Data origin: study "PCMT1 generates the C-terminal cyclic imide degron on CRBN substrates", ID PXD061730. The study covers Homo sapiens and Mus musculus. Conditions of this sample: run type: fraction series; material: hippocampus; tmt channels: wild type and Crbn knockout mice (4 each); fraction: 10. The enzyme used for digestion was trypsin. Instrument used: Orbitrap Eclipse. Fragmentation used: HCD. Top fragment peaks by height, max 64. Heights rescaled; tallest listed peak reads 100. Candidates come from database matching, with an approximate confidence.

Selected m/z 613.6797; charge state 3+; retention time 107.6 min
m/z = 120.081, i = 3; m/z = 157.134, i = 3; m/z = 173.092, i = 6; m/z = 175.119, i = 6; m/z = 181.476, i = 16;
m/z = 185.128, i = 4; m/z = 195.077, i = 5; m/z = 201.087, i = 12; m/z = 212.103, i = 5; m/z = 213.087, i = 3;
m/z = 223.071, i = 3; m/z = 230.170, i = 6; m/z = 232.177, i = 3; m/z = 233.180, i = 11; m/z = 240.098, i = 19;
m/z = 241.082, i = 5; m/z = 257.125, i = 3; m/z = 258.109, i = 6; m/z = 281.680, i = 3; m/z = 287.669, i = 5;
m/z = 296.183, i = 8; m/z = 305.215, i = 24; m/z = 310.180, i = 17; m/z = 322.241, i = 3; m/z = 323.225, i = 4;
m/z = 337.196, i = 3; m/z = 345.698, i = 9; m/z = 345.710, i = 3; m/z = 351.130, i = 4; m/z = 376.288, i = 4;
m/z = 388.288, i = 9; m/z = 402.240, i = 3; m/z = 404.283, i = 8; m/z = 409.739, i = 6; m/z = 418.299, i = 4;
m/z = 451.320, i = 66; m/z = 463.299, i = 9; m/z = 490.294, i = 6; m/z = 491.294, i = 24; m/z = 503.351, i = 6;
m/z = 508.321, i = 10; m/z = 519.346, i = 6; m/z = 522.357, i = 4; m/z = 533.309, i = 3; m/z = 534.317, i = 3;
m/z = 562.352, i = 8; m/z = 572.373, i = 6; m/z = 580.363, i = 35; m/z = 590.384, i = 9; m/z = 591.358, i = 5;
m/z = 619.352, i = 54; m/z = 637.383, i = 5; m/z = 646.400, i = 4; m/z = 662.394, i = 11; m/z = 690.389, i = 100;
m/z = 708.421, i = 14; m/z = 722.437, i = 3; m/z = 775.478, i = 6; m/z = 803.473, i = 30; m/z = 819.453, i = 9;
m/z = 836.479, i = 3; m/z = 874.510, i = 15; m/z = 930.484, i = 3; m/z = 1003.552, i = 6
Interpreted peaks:
| m/z | ion |
|---|---|
| 157.134 | int. AL-CO |
| 173.092 | int. AE-CO |
| 185.128 | int. AL |
| 201.087 | int. AE |
| 240.098 | int. EQ-H2O |
| 257.125 | int. QQ |
| 258.109 | int. EQ |
| 281.680 | y2-H2O 2+ |
| 305.215 | whole tag |
| 345.710 | y3-H2O 2+ |
| 409.739 | y4-H2O 2+ |
| 451.320 | y1 |
| 463.299 | a1 |
| 491.294 | b1 |
| 562.352 | y2-H2O |
| 580.363 | y2 |
| 591.358 | a2 |
| 619.352 | b2 |
| 662.394 | a3 |
| 690.389 | b3 |
| 708.421 | y3 |
| 775.478 | a4 |
| 803.473 | b4 |
| 819.453 | y4-NH3 |
| 836.479 | y4 |
| 874.510 | b5 |
| 1003.552 | b6 |
Top candidate: (+304.21)-WQALAEQQEK(+304.21)
Chance of being right: 99%
Modified residues: a TMTpro tag on the N-terminus and a TMTpro tag on K10; Calculated mass: 1838.0183 Da; Matched intensity: 69%; Bonds covered: 9 of 9; Precursor neutral mass: 1838.017 Da